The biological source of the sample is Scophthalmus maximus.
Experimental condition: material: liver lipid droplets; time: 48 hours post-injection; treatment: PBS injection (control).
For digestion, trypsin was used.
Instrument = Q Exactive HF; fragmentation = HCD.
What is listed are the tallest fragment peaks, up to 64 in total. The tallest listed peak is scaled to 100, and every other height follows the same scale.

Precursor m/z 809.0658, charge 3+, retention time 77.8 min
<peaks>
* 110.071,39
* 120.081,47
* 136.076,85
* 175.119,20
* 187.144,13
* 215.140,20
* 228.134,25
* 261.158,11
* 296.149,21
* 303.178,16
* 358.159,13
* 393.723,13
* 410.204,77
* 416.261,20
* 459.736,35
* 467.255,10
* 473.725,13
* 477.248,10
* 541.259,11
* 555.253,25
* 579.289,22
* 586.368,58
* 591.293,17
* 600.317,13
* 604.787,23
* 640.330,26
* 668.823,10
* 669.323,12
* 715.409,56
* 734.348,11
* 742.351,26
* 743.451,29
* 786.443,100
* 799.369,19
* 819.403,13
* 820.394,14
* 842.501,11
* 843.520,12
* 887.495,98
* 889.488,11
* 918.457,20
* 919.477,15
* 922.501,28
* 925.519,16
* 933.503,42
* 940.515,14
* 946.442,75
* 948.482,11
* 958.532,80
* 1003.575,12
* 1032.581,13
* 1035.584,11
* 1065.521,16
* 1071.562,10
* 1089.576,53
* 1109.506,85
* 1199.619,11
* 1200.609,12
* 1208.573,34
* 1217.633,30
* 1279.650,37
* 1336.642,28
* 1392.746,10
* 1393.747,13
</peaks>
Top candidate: DVHNLYGFYVQMATAEGLIQR [0.90]
Share of listed intensity explained: 66%
Bonds covered: 15 of 20
Precursor neutral mass: 2424.176 Da
Order not fixed by the main ion series: D1-L5, G17-L18
Ions assigned:
y7: 786.44
y8: 887.50
immonium Y: 136.08
b9: 1109.51
y9: 958.53
b8: 946.44
y5: 586.37
y6: 715.41
y10: 1089.58
immonium F: 120.08
immonium H: 110.07
b10: 1208.57
y11: 1217.63
b11: 1336.64
b6: 742.35
b9 2+: 555.25
int. NL: 228.13
b10 2+: 604.79
b5: 579.29
y1: 175.12
y3: 416.26
b7: 799.37
y2: 303.18
y9-H2O: 940.52
b8 2+: 473.73
y7 2+: 393.72
y11-H2O 2+: 600.32
y11-NH3: 1200.61
b11 2+ M+1: 669.32
y11-H2O: 1199.62
b12 2+: 734.35
b11 2+: 668.82
y10-H2O: 1071.56